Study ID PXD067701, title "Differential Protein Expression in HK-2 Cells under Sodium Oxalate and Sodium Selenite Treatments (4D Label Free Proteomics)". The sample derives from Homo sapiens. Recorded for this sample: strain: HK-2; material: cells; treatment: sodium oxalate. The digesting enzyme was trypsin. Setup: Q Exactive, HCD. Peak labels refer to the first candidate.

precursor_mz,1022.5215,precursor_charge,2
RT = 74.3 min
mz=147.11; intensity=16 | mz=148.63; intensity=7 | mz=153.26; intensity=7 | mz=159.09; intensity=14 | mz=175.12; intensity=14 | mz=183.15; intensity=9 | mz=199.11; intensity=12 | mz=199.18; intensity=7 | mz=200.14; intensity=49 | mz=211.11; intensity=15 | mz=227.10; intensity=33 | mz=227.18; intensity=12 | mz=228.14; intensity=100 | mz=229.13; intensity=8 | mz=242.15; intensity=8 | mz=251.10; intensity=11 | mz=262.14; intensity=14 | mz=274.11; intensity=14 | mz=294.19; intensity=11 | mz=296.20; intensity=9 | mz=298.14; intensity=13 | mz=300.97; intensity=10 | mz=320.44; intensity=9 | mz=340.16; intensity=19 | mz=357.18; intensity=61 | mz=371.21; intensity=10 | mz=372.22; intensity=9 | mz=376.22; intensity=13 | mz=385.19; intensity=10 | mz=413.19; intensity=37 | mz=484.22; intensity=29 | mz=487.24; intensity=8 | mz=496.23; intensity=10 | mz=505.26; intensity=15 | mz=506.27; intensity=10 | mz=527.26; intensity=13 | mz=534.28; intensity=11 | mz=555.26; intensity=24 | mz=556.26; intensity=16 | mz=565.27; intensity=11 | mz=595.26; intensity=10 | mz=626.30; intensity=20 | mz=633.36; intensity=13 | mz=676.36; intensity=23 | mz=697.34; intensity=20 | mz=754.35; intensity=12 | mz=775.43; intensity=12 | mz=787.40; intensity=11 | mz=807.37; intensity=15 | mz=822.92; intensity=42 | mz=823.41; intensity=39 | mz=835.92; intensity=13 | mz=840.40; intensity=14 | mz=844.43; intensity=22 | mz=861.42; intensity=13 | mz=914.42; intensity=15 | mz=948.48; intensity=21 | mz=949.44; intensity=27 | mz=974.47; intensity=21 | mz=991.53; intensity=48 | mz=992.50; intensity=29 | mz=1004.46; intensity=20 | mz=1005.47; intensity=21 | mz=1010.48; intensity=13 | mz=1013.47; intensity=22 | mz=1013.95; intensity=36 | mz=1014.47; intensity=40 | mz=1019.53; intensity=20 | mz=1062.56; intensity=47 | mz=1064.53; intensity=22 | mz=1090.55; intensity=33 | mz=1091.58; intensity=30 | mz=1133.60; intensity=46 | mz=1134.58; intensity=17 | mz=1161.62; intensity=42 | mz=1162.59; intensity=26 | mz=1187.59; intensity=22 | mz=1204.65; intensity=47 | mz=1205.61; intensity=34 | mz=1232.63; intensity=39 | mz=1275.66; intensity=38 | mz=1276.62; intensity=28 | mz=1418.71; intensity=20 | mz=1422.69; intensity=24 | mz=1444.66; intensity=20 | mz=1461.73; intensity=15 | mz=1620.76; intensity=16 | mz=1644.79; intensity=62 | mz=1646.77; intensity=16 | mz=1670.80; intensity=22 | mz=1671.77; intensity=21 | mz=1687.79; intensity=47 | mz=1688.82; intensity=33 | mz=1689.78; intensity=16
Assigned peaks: 147.11 y1, 159.09 Imm-W, 200.14 a2, 211.11 b2-NH3, 228.14 b2, 340.16 b3-NH3, 357.18 b3, 376.22 y3, 413.19 int PEW, 484.22 int PEWA, 505.26 y4, 555.26 int PEWAA, 565.27 b5-H2O, 626.30 int PEWAAA, 676.36 y5, 775.43 y6, 835.92 y15-NH3++, 840.40 b7, 844.43 y15++, 949.44 b17++, 974.47 y8-NH3, 991.53 y8, 1062.56 y9, 1133.60 y10, 1187.59 y11-NH3, 1204.65 y11, 1275.66 y12, 1461.73 y13, 1670.80 y15-NH3
Interpretation: NLEPEWAAAASEVK[Carbamyl]EQTK
Confidence: 90%
Mods: carbamylation on K14
Theoretical neutral mass: 2042.9909 Da
Error: +18.4 ppm
Intensity explained: 40%
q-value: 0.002